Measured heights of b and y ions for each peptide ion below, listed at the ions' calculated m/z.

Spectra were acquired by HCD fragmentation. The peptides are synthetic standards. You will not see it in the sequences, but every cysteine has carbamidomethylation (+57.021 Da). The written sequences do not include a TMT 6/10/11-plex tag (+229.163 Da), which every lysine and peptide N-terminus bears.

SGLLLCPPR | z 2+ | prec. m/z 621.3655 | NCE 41
175.119 27 y1
272.172 7 y2
317.202 12 b1
369.224 33 y3
374.224 21 b2
487.308 70 b3
529.255 12 y4
600.392 100 b4
642.339 10 y5
713.476 51 b5
755.423 10 y6
868.507 4 y7
873.507 18 b6
925.529 12 y8

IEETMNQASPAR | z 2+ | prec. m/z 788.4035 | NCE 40
175.119 100 y1
246.156 4 y2
315.172 2 y6^2
343.209 40 y3
343.254 55 b1
430.241 25 y4
472.297 49 b2
501.278 21 y5
601.339 60 b3
629.337 16 y6
702.387 85 b4
743.379 13 y7
833.428 50 b5
874.420 16 y8
947.471 47 b6
975.468 33 y9
1075.529 26 b7
1104.510 28 y10
1146.566 12 b8
1233.553 42 y11

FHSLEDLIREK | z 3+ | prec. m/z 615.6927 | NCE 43
253.163 5 y2^2
257.652 21 b2^2
301.168 36 b3^2
331.213 7 y3^2
357.710 10 b4^2
376.276 100 y1
377.239 60 b1
387.755 6 y4^2
422.232 9 b5^2
444.297 99 y5^2
479.745 74 b6^2
501.811 21 y6^2
505.318 58 y2
514.298 39 b2
601.330 40 b3
622.874 36 y8^2
661.419 7 y3
666.390 20 y9^2
734.920 36 y10^2
843.456 15 b5
887.588 17 y5
958.483 48 b6
1002.615 6 y6
1131.657 8 y7
1244.741 5 y8
1331.773 15 y9